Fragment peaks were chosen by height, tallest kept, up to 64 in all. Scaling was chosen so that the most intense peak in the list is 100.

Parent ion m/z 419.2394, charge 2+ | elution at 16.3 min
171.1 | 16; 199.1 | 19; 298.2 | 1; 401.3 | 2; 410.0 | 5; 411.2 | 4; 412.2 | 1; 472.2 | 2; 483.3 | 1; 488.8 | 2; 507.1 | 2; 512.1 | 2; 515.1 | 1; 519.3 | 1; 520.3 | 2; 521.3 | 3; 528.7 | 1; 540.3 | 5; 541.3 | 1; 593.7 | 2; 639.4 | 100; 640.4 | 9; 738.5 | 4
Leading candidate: VVVETYK (0.99)
Modifications: none | Monoisotopic mass: 836.4644 Da | Mass error: -0.1 ppm | Matched intensity: 83% | Bond coverage: 3 of 6 | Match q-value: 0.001 | Protein match: Small ribosomal subunit protein uS17 (rpsQ, P12874) | Location: 25-31 | Termini: one end was not made by the enzyme
What each peak is: 171.1 a2; 199.1 b2; 540.3 y4; 541.3 y4 iso1; 639.4 y5; 640.4 y5 iso1; 738.5 y6

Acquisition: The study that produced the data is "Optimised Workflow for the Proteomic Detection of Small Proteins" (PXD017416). Sample origin: Bacillus subtilis subsp. subtilis str. 168. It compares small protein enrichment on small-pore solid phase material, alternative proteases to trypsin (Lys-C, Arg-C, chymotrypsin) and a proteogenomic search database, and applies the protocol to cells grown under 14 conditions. Experimental condition: strain: 168 trp+; material: cells (intracellular proteins); extract: Arg-C digest; method: LTQ Orbitrap Elite, CID. Digest: trypsin. These are CID spectra. MS2 resolution: low (0.5 m/z tolerance).